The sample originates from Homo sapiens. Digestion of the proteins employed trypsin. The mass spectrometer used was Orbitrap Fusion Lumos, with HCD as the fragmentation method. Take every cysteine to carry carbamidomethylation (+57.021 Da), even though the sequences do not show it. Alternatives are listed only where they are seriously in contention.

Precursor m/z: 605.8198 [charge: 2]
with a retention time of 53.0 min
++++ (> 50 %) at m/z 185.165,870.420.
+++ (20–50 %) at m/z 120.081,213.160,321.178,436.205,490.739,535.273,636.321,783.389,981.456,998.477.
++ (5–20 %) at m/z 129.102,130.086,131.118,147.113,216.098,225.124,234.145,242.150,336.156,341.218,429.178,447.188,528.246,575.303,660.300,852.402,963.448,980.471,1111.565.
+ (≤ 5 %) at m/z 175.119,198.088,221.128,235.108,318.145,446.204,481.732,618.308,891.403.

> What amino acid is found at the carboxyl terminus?
K, that is, lysine.

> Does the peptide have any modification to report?
No modification to report.

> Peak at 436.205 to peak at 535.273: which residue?
The gap equals 99.068 and corresponds to valine (V), which has a residue mass of 99.068.

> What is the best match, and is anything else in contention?
VLQSFTVDSSK
Confidence in the match: high, 99%

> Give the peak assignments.
147.113  y1 +K
234.145  y2 +S
321.178  y3 +S
436.205  y4 +D
535.273  y5 +V
636.321  y6 +T
783.389  y7 +F
870.420  y8 +S
998.477  y9 +Q
1111.565  y10 +L
213.160  b2 +VL
341.218  b3 +Q
129.102  y1-H2O
130.086  y1-NH3
618.308  y6-H2O
980.471  y9-H2O
981.456  y9-NH3
490.739  y9-H2O²⁺
185.165  a2
198.088  int QS-H2O
216.098  int QS
235.108  int SF
242.150  int LQ
318.145  int SFT-H2O
336.156  int SFT
120.081  Imm-F